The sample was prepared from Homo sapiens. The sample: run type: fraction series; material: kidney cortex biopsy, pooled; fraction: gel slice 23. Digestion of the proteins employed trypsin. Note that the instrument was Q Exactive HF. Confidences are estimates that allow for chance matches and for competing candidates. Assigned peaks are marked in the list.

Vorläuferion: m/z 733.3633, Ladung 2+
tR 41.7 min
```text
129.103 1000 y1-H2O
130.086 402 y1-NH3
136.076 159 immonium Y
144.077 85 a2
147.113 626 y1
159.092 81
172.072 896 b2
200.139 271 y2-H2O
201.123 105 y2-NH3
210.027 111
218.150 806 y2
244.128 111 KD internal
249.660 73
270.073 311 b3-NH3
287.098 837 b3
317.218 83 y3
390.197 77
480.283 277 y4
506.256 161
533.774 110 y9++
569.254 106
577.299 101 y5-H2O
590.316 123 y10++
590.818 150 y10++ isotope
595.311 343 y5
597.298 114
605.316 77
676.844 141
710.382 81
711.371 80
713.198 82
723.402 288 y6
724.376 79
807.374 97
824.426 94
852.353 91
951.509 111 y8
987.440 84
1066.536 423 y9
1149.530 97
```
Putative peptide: NGDLDEVKDYVAK, probability 0.99
Elemental formula: C63H100N16O24 | Matched intensity: 82% | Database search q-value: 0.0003 | Source protein: Myotrophin (MTPN, P58546) | Species: Homo sapiens | Observed mass: 1464.712 Da | Residues whose order the peaks leave open: N1-G2, E6-V7